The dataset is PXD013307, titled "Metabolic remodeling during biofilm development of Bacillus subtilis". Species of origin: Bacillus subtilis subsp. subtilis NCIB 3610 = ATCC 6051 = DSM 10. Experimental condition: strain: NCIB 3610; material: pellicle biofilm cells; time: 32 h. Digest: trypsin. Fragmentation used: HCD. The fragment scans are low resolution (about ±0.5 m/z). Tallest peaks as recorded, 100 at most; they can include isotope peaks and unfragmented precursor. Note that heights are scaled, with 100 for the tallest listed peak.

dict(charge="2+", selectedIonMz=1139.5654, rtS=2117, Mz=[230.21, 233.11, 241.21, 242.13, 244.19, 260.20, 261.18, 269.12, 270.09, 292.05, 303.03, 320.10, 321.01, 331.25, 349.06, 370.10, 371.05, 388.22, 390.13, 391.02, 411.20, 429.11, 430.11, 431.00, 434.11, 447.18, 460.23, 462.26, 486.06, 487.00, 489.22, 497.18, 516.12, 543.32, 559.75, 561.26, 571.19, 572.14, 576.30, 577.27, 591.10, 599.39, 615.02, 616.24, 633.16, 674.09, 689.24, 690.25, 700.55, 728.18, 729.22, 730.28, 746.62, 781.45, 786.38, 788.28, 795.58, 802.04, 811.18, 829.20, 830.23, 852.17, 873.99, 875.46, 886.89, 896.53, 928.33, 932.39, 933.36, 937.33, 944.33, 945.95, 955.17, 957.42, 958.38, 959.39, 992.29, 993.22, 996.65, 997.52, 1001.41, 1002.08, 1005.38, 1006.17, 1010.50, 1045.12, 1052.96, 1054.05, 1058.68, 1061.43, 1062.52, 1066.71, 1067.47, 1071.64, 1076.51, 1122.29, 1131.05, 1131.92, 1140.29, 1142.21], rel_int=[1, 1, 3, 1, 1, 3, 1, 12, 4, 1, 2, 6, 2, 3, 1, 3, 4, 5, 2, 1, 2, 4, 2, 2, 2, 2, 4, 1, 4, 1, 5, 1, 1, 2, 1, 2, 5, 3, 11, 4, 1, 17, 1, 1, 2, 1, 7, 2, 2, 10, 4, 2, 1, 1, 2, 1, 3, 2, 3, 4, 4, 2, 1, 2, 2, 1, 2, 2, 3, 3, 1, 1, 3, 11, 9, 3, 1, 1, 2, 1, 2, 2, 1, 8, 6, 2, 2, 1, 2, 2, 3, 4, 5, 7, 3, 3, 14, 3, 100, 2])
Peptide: HMC[Carbamidomethyl]GIETKPYEGSVLSTQLK (confident)
Modified residues: carbamidomethylation on C3 | Chemical formula: C98H160N26O32S2 | Share of listed intensity explained: 29% | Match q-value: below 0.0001 | Protein match: Nitrite reductase [NAD(P)H] (nasD, P42435) | Protein positions: 302-321 | Species: Bacillus subtilis
Labelled peaks: b(5) (599.39); b(2) (269.12); b(8) (957.42); y(5) (576.30); b(6) (728.18); y(6) (689.24); y(4) (489.22); y(3) (388.22); a(5) (571.19); b(6) M+1 (729.22); b(3) (429.11); b(4) (486.06); b(7) (829.20); y(5) M+1 (577.27); y(2) (260.20); y(9) (932.39); y(6) M+1 (690.25); y(8) (875.46); y(10) (1061.43); b(17)(2+) (945.95); b(4) M+1 (487.00)